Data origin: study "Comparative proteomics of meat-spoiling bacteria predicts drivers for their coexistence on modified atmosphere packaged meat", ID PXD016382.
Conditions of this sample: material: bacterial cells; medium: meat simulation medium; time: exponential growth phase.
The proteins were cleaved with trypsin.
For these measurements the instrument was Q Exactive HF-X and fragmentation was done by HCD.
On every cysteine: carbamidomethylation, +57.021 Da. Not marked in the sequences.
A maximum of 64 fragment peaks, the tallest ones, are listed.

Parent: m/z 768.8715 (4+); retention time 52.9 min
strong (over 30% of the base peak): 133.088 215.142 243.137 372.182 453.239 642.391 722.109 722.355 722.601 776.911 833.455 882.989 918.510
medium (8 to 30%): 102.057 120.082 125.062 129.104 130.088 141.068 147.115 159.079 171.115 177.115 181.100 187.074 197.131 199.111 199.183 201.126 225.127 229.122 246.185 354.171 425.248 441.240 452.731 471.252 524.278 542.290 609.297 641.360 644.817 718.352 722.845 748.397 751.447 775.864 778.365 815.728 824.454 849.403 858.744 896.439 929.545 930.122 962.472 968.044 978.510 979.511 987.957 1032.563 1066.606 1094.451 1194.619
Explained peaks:
102.057: Imm-E
120.082: Imm-F
159.079: a(2)
187.074: b(2)
452.731: y(7)++
609.297: y(10)++
644.817: y(11)++
718.352: y(12)++
722.109: y(25)++++
722.355: y(25)++++ 13C
722.601: y(25)++++ 13C2
722.845: y(25)++++ 13C3
775.864: y(13)++
815.728: y(21)+++
849.403: y(14)++
858.744: y(22)+++
896.439: y(23)+++
930.122: y(24)+++
962.472: y(25)+++
987.957: y(17)++
Proposed peptide: GEPTLELNDKGGYFDFAPTDLGENCRR selected as M+1 - highly likely
Elemental formula: C132H199N37O46S
Calculated monoisotopic mass: 3070.4091 Da
Bond coverage: 12 of 26
Residues whose order the peaks leave open: G1-E2, L7-K10, G11-Y13, P18-D20, L21-R27